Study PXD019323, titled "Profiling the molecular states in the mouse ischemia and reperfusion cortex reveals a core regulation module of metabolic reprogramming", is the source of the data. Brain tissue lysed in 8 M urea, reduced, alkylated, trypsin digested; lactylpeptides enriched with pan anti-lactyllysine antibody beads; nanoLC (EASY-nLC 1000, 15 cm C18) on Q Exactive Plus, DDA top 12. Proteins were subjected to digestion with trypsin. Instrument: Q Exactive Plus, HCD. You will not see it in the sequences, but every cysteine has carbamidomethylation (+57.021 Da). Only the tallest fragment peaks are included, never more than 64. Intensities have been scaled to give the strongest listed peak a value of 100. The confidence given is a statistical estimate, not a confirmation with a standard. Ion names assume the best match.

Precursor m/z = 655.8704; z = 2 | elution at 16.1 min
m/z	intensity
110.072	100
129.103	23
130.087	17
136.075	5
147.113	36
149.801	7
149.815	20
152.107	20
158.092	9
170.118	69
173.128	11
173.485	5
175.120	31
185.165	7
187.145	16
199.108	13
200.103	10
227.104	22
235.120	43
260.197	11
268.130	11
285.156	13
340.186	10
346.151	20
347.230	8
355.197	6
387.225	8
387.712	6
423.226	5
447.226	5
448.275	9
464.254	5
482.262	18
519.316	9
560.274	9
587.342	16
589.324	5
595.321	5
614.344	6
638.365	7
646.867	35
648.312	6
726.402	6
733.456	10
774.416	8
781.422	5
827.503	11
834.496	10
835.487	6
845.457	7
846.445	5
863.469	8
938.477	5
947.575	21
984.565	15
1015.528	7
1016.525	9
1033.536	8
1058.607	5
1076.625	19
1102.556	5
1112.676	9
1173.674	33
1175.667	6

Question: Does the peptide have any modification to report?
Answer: Yes. Present: hydroxyisobutyrylation on K6.

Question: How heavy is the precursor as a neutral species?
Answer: Take the m/z, subtract 1.00728, multiply what remains by 2, and you get 1309.726 Da.

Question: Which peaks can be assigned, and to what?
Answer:
  147.113 y(1)
  260.197 y(2)
  347.230 y(3)
  448.275 y(4)
  519.316 y(5)
  733.456 y(6)
  834.496 y(7)
  947.575 y(8)
  1076.625 y(9)
  1173.674 y(10)
  587.342 y(10)++
  235.120 b(2)
  863.469 b(7)
  129.103 y(1)-H2O
  130.087 y(1)-NH3
  1058.607 y(9)-H2O
  346.151 b(3)-H2O
  774.416 b(6)-H2O
  387.712 b(6)-H2O++
  845.457 b(7)-H2O
  846.445 b(7)-NH3
  423.226 b(7)-H2O++
  1033.536 b(9)-H2O
  646.867 precursor-H2O++
  199.108 internal PE-CO
  227.104 internal PE
  340.186 internal PEL
  387.225 internal TK(+86.04)A
  726.402 internal PELTK(+86.04)A
  110.072 Imm-H

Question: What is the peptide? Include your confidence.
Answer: HPELTK(+86.04)ATSLK [probable, 90%]